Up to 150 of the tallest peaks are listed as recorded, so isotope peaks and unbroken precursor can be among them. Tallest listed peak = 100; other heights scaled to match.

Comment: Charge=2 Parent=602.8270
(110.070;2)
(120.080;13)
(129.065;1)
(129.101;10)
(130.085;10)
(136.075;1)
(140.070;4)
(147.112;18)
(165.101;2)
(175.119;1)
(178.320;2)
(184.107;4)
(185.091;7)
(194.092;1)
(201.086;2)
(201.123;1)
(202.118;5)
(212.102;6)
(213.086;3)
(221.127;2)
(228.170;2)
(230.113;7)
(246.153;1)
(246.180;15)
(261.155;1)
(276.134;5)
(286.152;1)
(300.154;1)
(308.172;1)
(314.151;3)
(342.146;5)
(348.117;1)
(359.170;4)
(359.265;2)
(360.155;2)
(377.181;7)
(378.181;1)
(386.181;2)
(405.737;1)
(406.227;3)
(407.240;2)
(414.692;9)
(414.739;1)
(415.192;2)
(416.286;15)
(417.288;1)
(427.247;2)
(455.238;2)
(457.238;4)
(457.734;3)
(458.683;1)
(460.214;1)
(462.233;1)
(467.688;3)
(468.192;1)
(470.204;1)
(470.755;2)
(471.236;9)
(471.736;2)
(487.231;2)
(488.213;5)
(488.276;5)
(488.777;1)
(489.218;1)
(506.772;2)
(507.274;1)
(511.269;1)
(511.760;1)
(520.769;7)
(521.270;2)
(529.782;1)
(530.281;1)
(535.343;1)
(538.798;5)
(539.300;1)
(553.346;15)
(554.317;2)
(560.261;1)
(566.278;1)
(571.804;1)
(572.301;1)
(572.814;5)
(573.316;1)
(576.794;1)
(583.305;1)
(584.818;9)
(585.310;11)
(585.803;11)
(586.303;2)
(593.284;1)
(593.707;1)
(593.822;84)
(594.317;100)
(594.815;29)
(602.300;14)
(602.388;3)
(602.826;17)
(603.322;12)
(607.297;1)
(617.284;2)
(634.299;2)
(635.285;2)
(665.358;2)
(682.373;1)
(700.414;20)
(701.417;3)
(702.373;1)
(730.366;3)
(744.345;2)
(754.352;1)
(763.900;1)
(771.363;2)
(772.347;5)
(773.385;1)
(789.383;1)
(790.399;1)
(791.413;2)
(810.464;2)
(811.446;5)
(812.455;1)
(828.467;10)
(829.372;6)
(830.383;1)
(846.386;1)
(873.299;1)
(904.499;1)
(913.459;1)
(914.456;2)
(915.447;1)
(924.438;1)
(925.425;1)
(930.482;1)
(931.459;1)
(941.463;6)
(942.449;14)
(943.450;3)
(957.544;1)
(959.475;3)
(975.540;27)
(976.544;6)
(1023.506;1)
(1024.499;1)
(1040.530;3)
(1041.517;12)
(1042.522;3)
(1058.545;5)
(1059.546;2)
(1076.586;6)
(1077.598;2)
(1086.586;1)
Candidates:
1. QTFQFHGIVK, confident
Modifications: none
Elemental formula: C57H85N15O14
Monoisotopic mass: 1203.6400 Da
Error: -0.5 ppm
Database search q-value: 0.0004
Order not shown by the fragments: none
Peak labels: [(147.112, "y(1)+"), (246.180, "y(2)+"), (359.265, "y(3)+"), (416.286, "y(4)+"), (553.346, "y(5)+"), (700.414, "y(6)+"), (828.467, "y(7)+"), (414.739, "y(7)++"), (975.540, "y(8)+"), (488.276, "y(8)++"), (1076.586, "y(9)+"), (538.798, "y(9)++"), (230.113, "b(2)+"), (377.181, "b(3)+"), (846.386, "b(7)+"), (959.475, "b(8)+"), (1058.545, "b(9)+"), (529.782, "b(9)++"), (129.101, "y(1)-H2O+"), (130.085, "y(1)-NH3+"), (228.170, "y(2)-H2O+"), (811.446, "y(7)-NH3+"), (406.227, "y(7)-NH3++"), (212.102, "b(2)-H2O+"), (213.086, "b(2)-NH3+"), (359.170, "b(3)-H2O+"), (360.155, "b(3)-NH3+"), (487.231, "b(4)-H2O+"), (488.213, "b(4)-NH3+"), (634.299, "b(5)-H2O+"), (635.285, "b(5)-NH3+"), (771.363, "b(6)-H2O+"), (772.347, "b(6)-NH3+"), (386.181, "b(6)-H2O++"), (829.372, "b(7)-NH3+"), (414.692, "b(7)-H2O++"), (941.463, "b(8)-H2O+"), (942.449, "b(8)-NH3+"), (471.236, "b(8)-H2O++"), (1040.530, "b(9)-H2O+"), (1041.517, "b(9)-NH3+"), (520.769, "b(9)-H2O++"), (202.118, "a(2)+"), (593.822, "precursor-H2O++"), (594.317, "precursor-NH3++"), (602.826, "precursor++"), (276.134, "int(FQ)"), (308.172, "int(HGI)"), (407.240, "int(HGIV)"), (455.238, "int(FHGI)"), (560.261, "int(FQFH)"), (110.070, "imm(H)"), (120.080, "imm(F)"), (378.181, "b(3)+ 13C"), (415.192, "b(7)-H2O++ 13C"), (417.288, "y(4)+ 13C"), (471.736, "b(8)-H2O++ 13C"), (488.777, "y(8)++ 13C"), (489.218, "b(4)-NH3+ 13C"), (521.270, "b(9)-H2O++ 13C"), (530.281, "b(9)++ 13C"), (539.300, "y(9)++ 13C"), (594.815, "precursor-NH3++ 13C"), (701.417, "y(6)+ 13C"), (812.455, "y(7)-NH3+ 13C"), (830.383, "b(7)-NH3+ 13C"), (943.450, "b(8)-NH3+ 13C"), (976.544, "y(8)+ 13C"), (1042.522, "b(9)-NH3+ 13C"), (1059.546, "b(9)+ 13C"), (1077.598, "y(9)+ 13C")]

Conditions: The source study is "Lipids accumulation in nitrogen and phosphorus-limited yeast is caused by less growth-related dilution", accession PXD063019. Species listed for the study: Yarrowia lipolytica and Rhodotorula toruloides. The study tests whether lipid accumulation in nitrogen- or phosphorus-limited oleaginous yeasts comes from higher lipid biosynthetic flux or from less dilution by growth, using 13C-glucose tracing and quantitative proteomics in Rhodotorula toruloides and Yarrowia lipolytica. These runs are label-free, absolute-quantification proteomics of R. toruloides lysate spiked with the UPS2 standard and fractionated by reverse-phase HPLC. Proteins were digested with trypsin. Spectra were acquired by HCD fragmentation.